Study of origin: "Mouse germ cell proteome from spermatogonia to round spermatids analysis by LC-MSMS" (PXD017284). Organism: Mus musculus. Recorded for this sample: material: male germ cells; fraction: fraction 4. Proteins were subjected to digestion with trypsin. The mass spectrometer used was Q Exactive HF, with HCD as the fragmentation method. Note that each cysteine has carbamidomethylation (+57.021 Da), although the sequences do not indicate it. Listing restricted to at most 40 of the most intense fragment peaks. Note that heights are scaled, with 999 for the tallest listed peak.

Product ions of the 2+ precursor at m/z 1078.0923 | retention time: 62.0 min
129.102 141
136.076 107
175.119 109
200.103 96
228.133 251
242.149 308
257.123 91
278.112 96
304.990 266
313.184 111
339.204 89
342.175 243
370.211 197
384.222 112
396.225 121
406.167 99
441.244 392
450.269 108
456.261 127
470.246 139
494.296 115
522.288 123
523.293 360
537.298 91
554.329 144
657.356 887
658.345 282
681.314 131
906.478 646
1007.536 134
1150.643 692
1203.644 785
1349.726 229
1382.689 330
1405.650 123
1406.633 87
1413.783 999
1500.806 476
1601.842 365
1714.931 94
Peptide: IQQALTSPLPVTPPLEGTHR
Reliability: almost certain
Alternative assignments: none
Elemental formula: C96H159N27O29
From protein: Phosphatase and actin regulator 4 (Phactr4, Q501J7)
Location: 414-433
Species: Mus musculus
Measured neutral mass: 2154.170 Da
Order taken from the database: I1-Q2, P8-L9, P10-V11, P13-E16, G17-H19
Fragment matches: 175.119 -> y(1)+, 200.103 -> internal QA, 242.149 -> b(2)+, 257.123 -> internal QQ, 313.184 -> internal QAL, 370.211 -> b(3)+, 441.244 -> b(4)+, 470.246 -> y(4)+, 537.298 -> b(5)-NH3+, 554.329 -> b(5)+, 906.478 -> y(8)+, 1007.536 -> y(9)+, 1203.644 -> y(11)+, 1413.783 -> y(13)+, 1500.806 -> y(14)+, 1601.842 -> y(15)+, 1714.931 -> y(16)+